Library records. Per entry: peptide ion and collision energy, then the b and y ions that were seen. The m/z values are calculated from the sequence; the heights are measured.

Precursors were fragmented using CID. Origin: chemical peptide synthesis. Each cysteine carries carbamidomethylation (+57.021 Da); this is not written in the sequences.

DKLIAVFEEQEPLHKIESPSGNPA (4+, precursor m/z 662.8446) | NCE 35
  mz: 187.108 abundance: 16.52 id: y2
  mz: 244.129 abundance: 5.33 id: b2
  mz: 271.171 abundance: 1.36 id: b5(2+)
  mz: 301.151 abundance: 2.16 id: y3
  mz: 320.705 abundance: 3.78 id: b6(2+)
  mz: 357.213 abundance: 8.80 id: b3
  mz: 358.172 abundance: 3.92 id: y4
  mz: 379.528 abundance: 1.15 id: y11(3+)
  mz: 394.239 abundance: 10.66 id: b7(2+)
  mz: 417.223 abundance: 3.34 id: y12(3+)
  mz: 445.204 abundance: 6.78 id: y5
  mz: 449.574 abundance: 1.36 id: y13(3+)
  mz: 458.761 abundance: 7.08 id: b8(2+)
  mz: 470.297 abundance: 24.46 id: b4
  mz: 492.588 abundance: 5.40 id: y14(3+)
  mz: 500.259 abundance: 3.39 id: y10(2+)
  mz: 523.282 abundance: 10.75 id: b9(2+)
  mz: 535.274 abundance: 6.57 id: y15(3+)
  mz: 541.334 abundance: 22.19 id: b5
  mz: 542.257 abundance: 16.25 id: y6
  mz: 550.623 abundance: 8.61 id: b14(3+)
  mz: 568.788 abundance: 9.91 id: y11(2+)
  mz: 578.288 abundance: 8.44 id: y16(3+)
  mz: 587.311 abundance: 14.76 id: b10(2+)
  mz: 593.321 abundance: 6.79 id: b15(3+)
  mz: 625.330 abundance: 23.12 id: y12(2+)
  mz: 631.016 abundance: 37.23 id: b16(3+)
  mz: 640.403 abundance: 100.00 id: b6
  mz: 651.832 abundance: 80.62 id: b11(2+)
  mz: 670.325 abundance: 4.75 id: y18(3+)
  mz: 700.359 abundance: 8.29 id: b12(2+)
  mz: 703.041 abundance: 20.75 id: b18(3+)
  mz: 703.348 abundance: 20.75 id: y19(3+)
  mz: 735.391 abundance: 6.02 id: b19(3+)
  mz: 738.378 abundance: 13.13 id: y14(2+)
  mz: 758.332 abundance: 18.30 id: y8
  mz: 764.402 abundance: 26.90 id: b20(3+)
  mz: 764.722 abundance: 26.90 id: y21(3+)
  mz: 783.409 abundance: 36.55 id: b21(3+)
  mz: 787.471 abundance: 26.27 id: b7
  mz: 802.407 abundance: 28.78 id: y15(2+)
  mz: 802.416 abundance: 28.78 id: y22(3+)
  mz: 825.430 abundance: 10.71 id: b14(2+)
  mz: 853.774 abundance: 6.03 id: b23(3+)
  mz: 866.929 abundance: 27.83 id: y16(2+)
  mz: 871.416 abundance: 13.65 id: y9
  mz: 889.478 abundance: 16.78 id: b15(2+)
  mz: 916.514 abundance: 11.04 id: b8
  mz: 931.450 abundance: 28.86 id: y17(2+)
  mz: 946.020 abundance: 3.86 id: b16(2+)
  mz: 999.511 abundance: 1.07 id: y10
  mz: 1004.984 abundance: 16.42 id: y18(2+)
  mz: 1010.541 abundance: 10.47 id: b17(2+)
  mz: 1045.556 abundance: 9.69 id: b9
  mz: 1054.518 abundance: 7.63 id: y19(2+)
  mz: 1102.583 abundance: 4.93 id: b19(2+)
  mz: 1136.569 abundance: 0.68 id: y11
  mz: 1146.099 abundance: 0.37 id: b20(2+)
  mz: 1146.579 abundance: 0.37 id: y21(2+)
  mz: 1173.615 abundance: 4.11 id: b10
  mz: 1174.610 abundance: 3.38 id: b21(2+)
  mz: 1231.632 abundance: 0.39 id: b22(2+)
  mz: 1249.654 abundance: 0.11 id: y12
  mz: 1302.658 abundance: 6.88 id: b11
  mz: 1475.749 abundance: 0.11 id: y14
  mz: 1512.794 abundance: 0.73 id: b13

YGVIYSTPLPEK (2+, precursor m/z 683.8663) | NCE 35
  mz: 221.092 abundance: 10.97 id: b2
  mz: 276.155 abundance: 1.86 id: y2
  mz: 320.160 abundance: 29.88 id: b3
  mz: 373.208 abundance: 31.25 id: y3
  mz: 386.216 abundance: 0.05 id: y7(2+)
  mz: 433.245 abundance: 16.86 id: b4
  mz: 486.292 abundance: 3.03 id: y4
  mz: 524.290 abundance: 1.45 id: y9(2+)
  mz: 573.824 abundance: 2.61 id: y10(2+)
  mz: 583.345 abundance: 27.15 id: y5
  mz: 596.308 abundance: 19.42 id: b5
  mz: 602.335 abundance: 0.52 id: y11(2+)
  mz: 771.425 abundance: 53.61 id: y7
  mz: 784.388 abundance: 7.34 id: b7
  mz: 881.440 abundance: 0.62 id: b8
  mz: 934.488 abundance: 100.00 id: y8
  mz: 994.524 abundance: 17.69 id: b9
  mz: 1047.572 abundance: 45.92 id: y9
  mz: 1091.577 abundance: 0.47 id: b10
  mz: 1146.641 abundance: 2.45 id: y10
  mz: 1203.662 abundance: 1.54 id: y11
  mz: 1220.620 abundance: 3.03 id: b11

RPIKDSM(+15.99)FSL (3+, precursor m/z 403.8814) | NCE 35
  mz: 132.102 abundance: 9.41 id: y1
  mz: 184.126 abundance: 0.34 id: b3(2+)
  mz: 219.134 abundance: 6.43 id: y2
  mz: 248.174 abundance: 1.22 id: b4(2+)
  mz: 254.161 abundance: 3.02 id: b2
  mz: 305.687 abundance: 1.75 id: b5(2+)
  mz: 349.203 abundance: 0.88 id: b6(2+)
  mz: 366.202 abundance: 5.80 id: y3
  mz: 367.245 abundance: 3.58 id: b3
  mz: 422.721 abundance: 6.68 id: b7(2+)
  mz: 478.742 abundance: 0.81 id: y8(2+)
  mz: 496.255 abundance: 26.15 id: b8(2+)
  mz: 513.238 abundance: 0.49 id: y4
  mz: 527.268 abundance: 0.90 id: y9(2+)
  mz: 539.771 abundance: 100.00 id: b9(2+)
  mz: 600.270 abundance: 0.28 id: y5
  mz: 610.367 abundance: 0.14 id: b5
  mz: 697.399 abundance: 0.68 id: b6
  mz: 715.297 abundance: 1.12 id: y6
  mz: 843.392 abundance: 0.07 id: y7
  mz: 844.435 abundance: 0.07 id: b7
  mz: 956.476 abundance: 0.02 id: y8

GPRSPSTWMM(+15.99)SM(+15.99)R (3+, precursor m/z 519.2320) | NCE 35
  mz: 155.081 abundance: 0.40 id: b2
  mz: 156.095 abundance: 0.33 id: b3(2+)
  mz: 175.119 abundance: 3.77 id: y1
  mz: 199.611 abundance: 1.57 id: b4(2+)
  mz: 205.097 abundance: 0.65 id: y3(2+)
  mz: 248.137 abundance: 2.16 id: b5(2+)
  mz: 278.615 abundance: 4.95 id: y4(2+)
  mz: 291.653 abundance: 0.65 id: b6(2+)
  mz: 311.183 abundance: 2.01 id: b3
  mz: 322.154 abundance: 4.24 id: y2
  mz: 342.177 abundance: 3.28 id: b7(2+)
  mz: 344.135 abundance: 28.42 id: y5(2+)
  mz: 398.215 abundance: 4.98 id: b4
  mz: 409.186 abundance: 27.08 id: y3
  mz: 435.217 abundance: 49.66 id: b8(2+)
  mz: 437.174 abundance: 34.47 id: y6(2+)
  mz: 487.698 abundance: 22.89 id: y7(2+)
  mz: 495.267 abundance: 5.03 id: b5
  mz: 500.737 abundance: 100.00 id: b9(2+)
  mz: 531.214 abundance: 2.34 id: y8(2+)
  mz: 556.222 abundance: 74.85 id: y4
  mz: 574.255 abundance: 21.63 id: b10(2+)
  mz: 579.741 abundance: 2.50 id: y9(2+)
  mz: 582.299 abundance: 8.88 id: b6
  mz: 617.771 abundance: 5.49 id: b11(2+)
  mz: 623.257 abundance: 7.15 id: y10(2+)
  mz: 683.347 abundance: 28.56 id: b7
  mz: 687.262 abundance: 58.40 id: y5
  mz: 691.289 abundance: 9.90 id: b12(2+)
  mz: 701.307 abundance: 1.66 id: y11(2+)
  mz: 749.834 abundance: 1.18 id: y12(2+)
  mz: 869.426 abundance: 17.47 id: b8
  mz: 873.342 abundance: 8.50 id: y6
  mz: 974.389 abundance: 0.76 id: y7
  mz: 1000.467 abundance: 2.64 id: b9
  mz: 1061.421 abundance: 0.19 id: y8

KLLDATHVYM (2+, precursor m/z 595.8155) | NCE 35
  mz: 242.186 abundance: 3.36 id: b2
  mz: 271.171 abundance: 0.17 id: b5(2+)
  mz: 313.122 abundance: 38.87 id: y2
  mz: 355.270 abundance: 3.79 id: b3
  mz: 390.224 abundance: 20.87 id: b7(2+)
  mz: 412.190 abundance: 3.19 id: y3
  mz: 439.758 abundance: 43.19 id: b8(2+)
  mz: 470.297 abundance: 11.06 id: b4
  mz: 475.226 abundance: 1.33 id: y8(2+)
  mz: 521.290 abundance: 100.00 id: b9(2+)
  mz: 541.334 abundance: 5.12 id: b5
  mz: 549.249 abundance: 7.73 id: y4
  mz: 642.382 abundance: 4.58 id: b6
  mz: 650.297 abundance: 5.22 id: y5
  mz: 721.334 abundance: 7.27 id: y6
  mz: 779.441 abundance: 20.42 id: b7
  mz: 836.361 abundance: 6.89 id: y7
  mz: 878.509 abundance: 58.94 id: b8
  mz: 949.445 abundance: 13.13 id: y8
  mz: 1041.573 abundance: 4.75 id: b9
  mz: 1062.529 abundance: 7.22 id: y9

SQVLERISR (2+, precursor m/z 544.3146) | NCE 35
  mz: 175.119 abundance: 27.34 id: y1
  mz: 216.098 abundance: 100.00 id: b2
  mz: 262.151 abundance: 18.14 id: y2
  mz: 266.172 abundance: 40.38 id: y4(2+)
  mz: 315.166 abundance: 51.61 id: b3
  mz: 330.693 abundance: 2.82 id: y5(2+)
  mz: 357.201 abundance: 6.65 id: b6(2+)
  mz: 375.235 abundance: 35.18 id: y3
  mz: 387.235 abundance: 10.68 id: y6(2+)
  mz: 413.743 abundance: 1.24 id: b7(2+)
  mz: 428.250 abundance: 13.05 id: b4
  mz: 436.769 abundance: 29.76 id: y7(2+)
  mz: 457.259 abundance: 1.12 id: b8(2+)
  mz: 500.799 abundance: 16.39 id: y8(2+)
  mz: 531.336 abundance: 53.12 id: y4
  mz: 557.293 abundance: 7.60 id: b5
  mz: 660.379 abundance: 12.55 id: y5
  mz: 713.394 abundance: 48.17 id: b6
  mz: 773.463 abundance: 15.26 id: y6
  mz: 826.478 abundance: 19.74 id: b7
  mz: 872.531 abundance: 11.40 id: y7
  mz: 913.510 abundance: 70.85 id: b8
  mz: 1000.590 abundance: 0.07 id: y8

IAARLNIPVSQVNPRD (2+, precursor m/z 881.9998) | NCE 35
  mz: 256.166 abundance: 0.47 id: b3
  mz: 290.146 abundance: 0.31 id: y2
  mz: 387.199 abundance: 9.06 id: y3
  mz: 412.267 abundance: 10.85 id: b4
  mz: 425.269 abundance: 0.98 id: b8(2+)
  mz: 501.242 abundance: 2.58 id: y4
  mz: 506.265 abundance: 0.85 id: y9(2+)
  mz: 518.319 abundance: 2.51 id: b10(2+)
  mz: 525.351 abundance: 3.78 id: b5
  mz: 562.807 abundance: 2.31 id: y10(2+)
  mz: 582.348 abundance: 1.22 id: b11(2+)
  mz: 600.310 abundance: 4.76 id: y5
  mz: 619.828 abundance: 2.00 id: y11(2+)
  mz: 631.883 abundance: 0.92 id: b12(2+)
  mz: 639.394 abundance: 7.14 id: b6
  mz: 676.370 abundance: 0.74 id: y12(2+)
  mz: 688.904 abundance: 3.24 id: b13(2+)
  mz: 728.369 abundance: 4.98 id: y6
  mz: 737.430 abundance: 2.87 id: b14(2+)
  mz: 752.478 abundance: 24.07 id: b7
  mz: 754.421 abundance: 4.70 id: y13(2+)
  mz: 789.939 abundance: 9.77 id: y14(2+)
  mz: 815.401 abundance: 100.00 id: y7
  mz: 815.481 abundance: 100.00 id: b15(2+)
  mz: 825.458 abundance: 40.21 id: y15(2+)
  mz: 849.531 abundance: 25.68 id: b8
  mz: 914.469 abundance: 3.28 id: y8
  mz: 948.599 abundance: 12.02 id: b9
  mz: 1011.522 abundance: 71.34 id: y9
  mz: 1035.631 abundance: 6.26 id: b10
  mz: 1124.606 abundance: 11.05 id: y10
  mz: 1163.690 abundance: 11.32 id: b11
  mz: 1238.649 abundance: 10.54 id: y11
  mz: 1262.758 abundance: 9.88 id: b12
  mz: 1351.733 abundance: 14.49 id: y12
  mz: 1376.801 abundance: 32.08 id: b13
  mz: 1473.854 abundance: 1.30 id: b14

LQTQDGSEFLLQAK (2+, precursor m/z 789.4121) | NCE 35
  mz: 242.150 abundance: 9.92 id: b2
  mz: 343.198 abundance: 6.87 id: b3
  mz: 346.208 abundance: 13.17 id: y3
  mz: 459.293 abundance: 24.69 id: y4
  mz: 468.263 abundance: 0.84 id: y8(2+)
  mz: 471.256 abundance: 3.24 id: b4
  mz: 554.288 abundance: 2.58 id: y10(2+)
  mz: 572.377 abundance: 19.45 id: y5
  mz: 586.283 abundance: 17.71 id: b5
  mz: 618.317 abundance: 3.59 id: y11(2+)
  mz: 643.305 abundance: 7.32 id: b6
  mz: 668.841 abundance: 45.12 id: y12(2+)
  mz: 719.445 abundance: 22.50 id: y6
  mz: 730.337 abundance: 6.70 id: b7
  mz: 732.870 abundance: 9.01 id: y13(2+)
  mz: 848.488 abundance: 16.94 id: y7
  mz: 859.379 abundance: 5.84 id: b8
  mz: 935.520 abundance: 11.13 id: y8
  mz: 992.541 abundance: 51.37 id: y9
  mz: 1006.448 abundance: 6.54 id: b9
  mz: 1107.568 abundance: 42.29 id: y10
  mz: 1119.532 abundance: 16.83 id: b10
  mz: 1232.616 abundance: 16.25 id: b11
  mz: 1235.627 abundance: 30.03 id: y11
  mz: 1336.674 abundance: 100.00 id: y12
  mz: 1360.674 abundance: 13.65 id: b12
  mz: 1431.711 abundance: 7.93 id: b13
  mz: 1464.733 abundance: 0.12 id: y13

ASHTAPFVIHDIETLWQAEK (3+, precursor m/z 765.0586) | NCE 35
  mz: 276.155 abundance: 4.89 id: y2
  mz: 296.135 abundance: 5.44 id: b3
  mz: 331.169 abundance: 0.76 id: y5(2+)
  mz: 347.193 abundance: 6.30 id: y3
  mz: 356.674 abundance: 5.49 id: b7(2+)
  mz: 387.711 abundance: 4.36 id: y6(2+)
  mz: 397.183 abundance: 15.23 id: b4
  mz: 406.208 abundance: 2.66 id: b8(2+)
  mz: 438.235 abundance: 5.27 id: y7(2+)
  mz: 462.751 abundance: 2.58 id: b9(2+)
  mz: 468.220 abundance: 12.38 id: b5
  mz: 475.251 abundance: 10.41 id: y4
  mz: 531.280 abundance: 8.53 id: b10(2+)
  mz: 559.298 abundance: 4.81 id: y9(2+)
  mz: 565.273 abundance: 4.21 id: b6
  mz: 588.793 abundance: 63.53 id: b11(2+)
  mz: 616.812 abundance: 19.18 id: y10(2+)
  mz: 645.336 abundance: 17.32 id: b12(2+)
  mz: 661.330 abundance: 34.35 id: y5
  mz: 685.341 abundance: 37.62 id: y11(2+)
  mz: 709.857 abundance: 26.68 id: b13(2+)
  mz: 712.341 abundance: 100.00 id: b7
  mz: 741.883 abundance: 28.37 id: y12(2+)
  mz: 774.414 abundance: 8.81 id: y6
  mz: 791.417 abundance: 3.40 id: y13(2+)
  mz: 811.410 abundance: 35.99 id: b8
  mz: 816.923 abundance: 15.10 id: b15(2+)
  mz: 875.462 abundance: 25.76 id: y7
  mz: 909.962 abundance: 0.79 id: b16(2+)
  mz: 913.478 abundance: 87.01 id: y15(2+)
  mz: 924.494 abundance: 18.74 id: b9
  mz: 948.996 abundance: 45.73 id: y16(2+)
  mz: 973.992 abundance: 8.86 id: b17(2+)
  mz: 999.520 abundance: 72.66 id: y17(2+)
  mz: 1004.505 abundance: 35.42 id: y8
  mz: 1009.510 abundance: 19.62 id: b18(2+)
  mz: 1061.553 abundance: 5.46 id: b10
  mz: 1068.050 abundance: 3.10 id: y18(2+)
  mz: 1074.031 abundance: 9.49 id: b19(2+)
  mz: 1111.566 abundance: 3.71 id: y19(2+)
  mz: 1117.589 abundance: 26.64 id: y9
  mz: 1232.616 abundance: 21.57 id: y10
  mz: 1289.664 abundance: 2.42 id: b12
  mz: 1369.675 abundance: 7.46 id: y11
  mz: 1482.759 abundance: 3.62 id: y12
  mz: 1581.827 abundance: 0.58 id: y13
  mz: 1632.838 abundance: 0.25 id: b15
  mz: 1728.896 abundance: 1.08 id: y14

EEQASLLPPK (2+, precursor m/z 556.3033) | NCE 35
  mz: 244.166 abundance: 3.10 id: y2
  mz: 259.092 abundance: 0.92 id: b2
  mz: 284.197 abundance: 0.06 id: y5(2+)
  mz: 327.713 abundance: 0.02 id: y6(2+)
  mz: 341.218 abundance: 100.00 id: y3
  mz: 363.231 abundance: 0.06 id: y7(2+)
  mz: 387.151 abundance: 0.81 id: b3
  mz: 427.261 abundance: 2.60 id: y8(2+)
  mz: 454.302 abundance: 8.11 id: y4
  mz: 458.188 abundance: 0.64 id: b4
  mz: 491.782 abundance: 0.43 id: y9(2+)
  mz: 545.220 abundance: 0.64 id: b5
  mz: 567.386 abundance: 4.29 id: y5
  mz: 654.419 abundance: 8.34 id: y6
  mz: 658.304 abundance: 1.74 id: b6
  mz: 725.456 abundance: 5.22 id: y7
  mz: 771.388 abundance: 22.86 id: b7
  mz: 853.514 abundance: 3.65 id: y8
  mz: 868.441 abundance: 0.39 id: b8
  mz: 965.494 abundance: 1.21 id: b9
  mz: 982.557 abundance: 0.07 id: y9

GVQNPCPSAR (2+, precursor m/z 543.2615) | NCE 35
  mz: 157.097 abundance: 1.52 id: b2
  mz: 175.119 abundance: 2.59 id: y1
  mz: 246.156 abundance: 2.60 id: y2
  mz: 285.156 abundance: 14.43 id: b3
  mz: 295.639 abundance: 0.24 id: y5(2+)
  mz: 333.188 abundance: 2.42 id: y3
  mz: 344.166 abundance: 11.55 id: y6(2+)
  mz: 399.199 abundance: 27.08 id: b4
  mz: 401.187 abundance: 2.01 id: y7(2+)
  mz: 430.241 abundance: 32.47 id: y4
  mz: 465.217 abundance: 56.69 id: y8(2+)
  mz: 496.251 abundance: 4.62 id: b5
  mz: 514.751 abundance: 0.62 id: y9(2+)
  mz: 590.271 abundance: 6.05 id: y5
  mz: 656.282 abundance: 11.80 id: b6
  mz: 687.324 abundance: 100.00 id: y6
  mz: 753.335 abundance: 0.82 id: b7
  mz: 801.367 abundance: 44.17 id: y7
  mz: 840.367 abundance: 1.07 id: b8
  mz: 911.404 abundance: 2.75 id: b9
  mz: 929.426 abundance: 3.08 id: y8

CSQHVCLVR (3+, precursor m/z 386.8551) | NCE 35
  mz: 175.119 abundance: 32.89 id: y1
  mz: 194.139 abundance: 3.26 id: y3(2+)
  mz: 248.070 abundance: 9.48 id: b2
  mz: 257.097 abundance: 11.27 id: b4(2+)
  mz: 274.155 abundance: 37.04 id: y4(2+)
  mz: 274.187 abundance: 37.04 id: y2
  mz: 306.632 abundance: 21.14 id: b5(2+)
  mz: 323.689 abundance: 48.29 id: y5(2+)
  mz: 376.129 abundance: 100.00 id: b3
  mz: 387.271 abundance: 1.42 id: y3
  mz: 392.218 abundance: 14.05 id: y6(2+)
  mz: 443.189 abundance: 6.43 id: b7(2+)
  mz: 456.248 abundance: 18.85 id: y7(2+)
  mz: 499.764 abundance: 73.83 id: y8(2+)
  mz: 513.187 abundance: 43.09 id: b4
  mz: 547.302 abundance: 76.81 id: y4
  mz: 612.256 abundance: 5.23 id: b5
  mz: 646.370 abundance: 13.21 id: y5
  mz: 783.429 abundance: 1.93 id: y6
  mz: 885.371 abundance: 1.31 id: b7

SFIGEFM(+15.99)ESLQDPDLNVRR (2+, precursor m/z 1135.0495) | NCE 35
  mz: 331.220 abundance: 0.02 id: y2
  mz: 348.192 abundance: 0.19 id: b3
  mz: 405.213 abundance: 0.15 id: b4
  mz: 430.288 abundance: 0.53 id: y3
  mz: 534.256 abundance: 0.38 id: b5
  mz: 544.331 abundance: 0.77 id: y4
  mz: 613.336 abundance: 0.45 id: y10(2+)
  mz: 656.852 abundance: 1.75 id: y11(2+)
  mz: 657.415 abundance: 20.19 id: y5
  mz: 681.324 abundance: 1.23 id: b6
  mz: 721.373 abundance: 1.16 id: y12(2+)
  mz: 772.442 abundance: 0.21 id: y6
  mz: 794.891 abundance: 0.38 id: y13(2+)
  mz: 828.360 abundance: 1.97 id: b7
  mz: 868.425 abundance: 4.16 id: y14(2+)
  mz: 869.495 abundance: 100.00 id: y7
  mz: 957.402 abundance: 4.01 id: b8
  mz: 961.457 abundance: 1.12 id: y16(2+)
  mz: 984.522 abundance: 1.13 id: y8
  mz: 1017.999 abundance: 1.17 id: y17(2+)
  mz: 1044.434 abundance: 2.27 id: b9
  mz: 1091.533 abundance: 1.59 id: y18(2+)
  mz: 1112.581 abundance: 2.48 id: y9
  mz: 1157.518 abundance: 3.15 id: b10
  mz: 1225.665 abundance: 0.48 id: y10
  mz: 1285.577 abundance: 3.78 id: b11
  mz: 1312.697 abundance: 3.26 id: y11
  mz: 1400.604 abundance: 33.54 id: b12
  mz: 1441.739 abundance: 0.22 id: y12
  mz: 1497.657 abundance: 0.09 id: b13
  mz: 1588.775 abundance: 0.13 id: y13
  mz: 1612.684 abundance: 4.41 id: b14
  mz: 1725.768 abundance: 0.24 id: b15
  mz: 1735.843 abundance: 0.05 id: y14
  mz: 1839.811 abundance: 0.05 id: b16
  mz: 1938.879 abundance: 0.24 id: b17